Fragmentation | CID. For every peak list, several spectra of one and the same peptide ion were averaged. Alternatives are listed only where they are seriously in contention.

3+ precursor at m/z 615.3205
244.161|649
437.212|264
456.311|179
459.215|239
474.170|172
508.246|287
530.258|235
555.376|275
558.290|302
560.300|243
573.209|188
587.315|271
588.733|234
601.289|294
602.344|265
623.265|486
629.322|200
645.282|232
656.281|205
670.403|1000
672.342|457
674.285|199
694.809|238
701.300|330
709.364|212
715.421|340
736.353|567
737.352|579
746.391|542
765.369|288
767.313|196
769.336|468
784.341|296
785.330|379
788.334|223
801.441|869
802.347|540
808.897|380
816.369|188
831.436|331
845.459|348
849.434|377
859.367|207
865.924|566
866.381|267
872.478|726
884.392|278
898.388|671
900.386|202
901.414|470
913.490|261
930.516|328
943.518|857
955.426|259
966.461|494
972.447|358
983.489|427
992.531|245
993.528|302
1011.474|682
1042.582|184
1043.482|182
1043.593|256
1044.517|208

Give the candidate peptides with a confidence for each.
* LNDDDKTVAAMDVLVPK | 0.99

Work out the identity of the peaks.
244.161 (y2), 456.311 (y4), 459.215 (internal MDVL), 474.170 (internal DDDK), 555.376 (y5), 573.209 (b5), 645.282 (b12++), 670.403 (y6), 694.809 (b13++), 701.300 (b6), 784.341 (b7-H2O), 785.330 (b7-NH3), 801.441 (y7), 802.347 (b7), 808.897 (y15++), 865.924 (y16++), 872.478 (y8), 884.392 (b8-NH3), 901.414 (b8), 943.518 (y9), 955.426 (b9-NH3), 972.447 (b9), 1042.582 (y10), 1043.482 (b10)

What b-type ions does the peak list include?
b5, b6, b7, b8, b9, b10, b12 and b13.

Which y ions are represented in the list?
y2, y4, y5, y6, y7, y8, y9, y10, y15 and y16.

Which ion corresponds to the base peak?
The signal at m/z 670.403 corresponds to y6, namely the last 6 residues (DVLVPK), charge 1+.

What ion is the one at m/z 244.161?
The ion observed at m/z 244.161 is y2. It represents the last 2 residues (PK), charge 1+.